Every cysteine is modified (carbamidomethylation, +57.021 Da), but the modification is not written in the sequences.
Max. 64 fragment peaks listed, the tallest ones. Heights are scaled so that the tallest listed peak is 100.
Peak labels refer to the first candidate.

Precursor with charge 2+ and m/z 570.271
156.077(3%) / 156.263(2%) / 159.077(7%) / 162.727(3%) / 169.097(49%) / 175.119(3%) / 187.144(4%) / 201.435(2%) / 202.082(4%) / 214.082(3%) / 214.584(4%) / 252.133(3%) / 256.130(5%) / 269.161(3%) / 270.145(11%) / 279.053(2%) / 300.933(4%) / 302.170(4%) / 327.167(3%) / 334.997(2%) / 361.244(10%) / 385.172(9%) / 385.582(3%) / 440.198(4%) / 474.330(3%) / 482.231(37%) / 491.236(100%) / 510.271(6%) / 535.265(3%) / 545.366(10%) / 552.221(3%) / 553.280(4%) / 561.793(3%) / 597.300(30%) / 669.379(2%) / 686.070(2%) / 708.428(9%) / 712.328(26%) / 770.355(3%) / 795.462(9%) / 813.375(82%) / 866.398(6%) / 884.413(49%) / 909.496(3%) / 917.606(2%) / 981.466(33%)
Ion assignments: 175.12 y_1 +R, 510.27 y_4 +FST, 597.30 y_5 +S, 712.33 y_6 +D, 813.38 y_7 +T, 884.41 y_8 +A, 981.47 y_9 +P, 491.24 y_9²⁺, 159.08 b_2 +SA, 256.13 b_3 +P, 327.17 b_4 +A, 866.40 y_8-H2O, 482.23 y_9-H2O²⁺, 169.10 internal-AP, 252.13 internal-PAT-H2O, 270.15 internal-PAT, 385.17 internal-PATD
Top candidate: SAPATDSFSTR
Certainty: 0.99
PTMs: none
Theoretical neutral mass: 1138.5255 Da
Precursor neutral mass: 1138.527 Da
Termini: one end was not made by the enzyme

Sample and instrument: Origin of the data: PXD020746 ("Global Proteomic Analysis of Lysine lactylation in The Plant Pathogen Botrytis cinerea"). Sample conditions: organism: Botrytis cinerea; strain: B05.10; material: mycelium; genotype: wild type; medium: YEPD; extract: anti-lactyllysine enriched tryptic peptides. Protease: trypsin. Acquisition: HCD on Q Exactive HF.